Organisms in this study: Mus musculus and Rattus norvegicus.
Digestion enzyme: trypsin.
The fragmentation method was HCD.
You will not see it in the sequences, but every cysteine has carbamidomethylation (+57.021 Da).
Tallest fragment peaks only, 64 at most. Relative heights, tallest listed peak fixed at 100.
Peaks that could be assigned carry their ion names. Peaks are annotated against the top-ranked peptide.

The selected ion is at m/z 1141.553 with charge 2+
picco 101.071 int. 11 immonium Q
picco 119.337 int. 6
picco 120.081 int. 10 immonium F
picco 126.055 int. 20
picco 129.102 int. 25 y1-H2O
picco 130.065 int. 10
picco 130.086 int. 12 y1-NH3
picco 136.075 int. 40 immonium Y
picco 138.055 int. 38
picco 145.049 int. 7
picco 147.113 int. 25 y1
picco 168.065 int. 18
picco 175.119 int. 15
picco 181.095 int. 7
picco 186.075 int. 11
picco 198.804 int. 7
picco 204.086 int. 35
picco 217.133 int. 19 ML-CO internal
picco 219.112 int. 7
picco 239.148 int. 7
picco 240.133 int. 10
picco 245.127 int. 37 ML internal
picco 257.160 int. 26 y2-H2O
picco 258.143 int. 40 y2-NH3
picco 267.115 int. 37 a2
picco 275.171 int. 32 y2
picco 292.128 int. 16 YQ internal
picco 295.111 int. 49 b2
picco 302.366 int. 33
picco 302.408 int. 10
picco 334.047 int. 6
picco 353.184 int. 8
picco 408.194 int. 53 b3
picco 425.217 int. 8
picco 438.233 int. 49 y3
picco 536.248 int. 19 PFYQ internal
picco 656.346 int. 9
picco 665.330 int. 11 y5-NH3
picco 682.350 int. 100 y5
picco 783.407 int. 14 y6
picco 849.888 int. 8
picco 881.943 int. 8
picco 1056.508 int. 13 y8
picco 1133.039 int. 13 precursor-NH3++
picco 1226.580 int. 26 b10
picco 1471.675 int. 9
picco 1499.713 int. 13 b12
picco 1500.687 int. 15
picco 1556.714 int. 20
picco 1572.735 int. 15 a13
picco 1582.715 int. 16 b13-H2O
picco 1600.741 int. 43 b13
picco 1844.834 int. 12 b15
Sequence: YMLLYGDRVDSWTPFYQK 90%
Mods: none
Monoisotopic mass: 2281.0878 Da
Share of listed intensity explained: 70%
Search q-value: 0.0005
Measured neutral mass: 2281.091 Da